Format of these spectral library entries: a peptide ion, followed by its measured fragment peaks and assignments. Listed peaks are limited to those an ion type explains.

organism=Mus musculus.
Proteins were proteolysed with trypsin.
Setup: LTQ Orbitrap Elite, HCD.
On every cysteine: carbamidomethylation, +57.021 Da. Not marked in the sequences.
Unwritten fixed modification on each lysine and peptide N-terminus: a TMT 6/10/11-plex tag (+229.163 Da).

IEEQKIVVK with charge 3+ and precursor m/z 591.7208
230.171/100 tag ion; 315.260/15 a1; 343.255/14 b1; 376.276/26 y1; 472.298/10 b2; 475.345/19 y2; 543.833/14 b5^2+; 573.344/4 a3
574.414/18 y3; 600.376/11 b6^2+; 601.339/11 b3; 649.910/10 b7^2+; 687.498/11 y4; 699.448/5 b8^2+; 715.956/7 y8^2+; 729.395/8 b4
Confidence in the match: 99%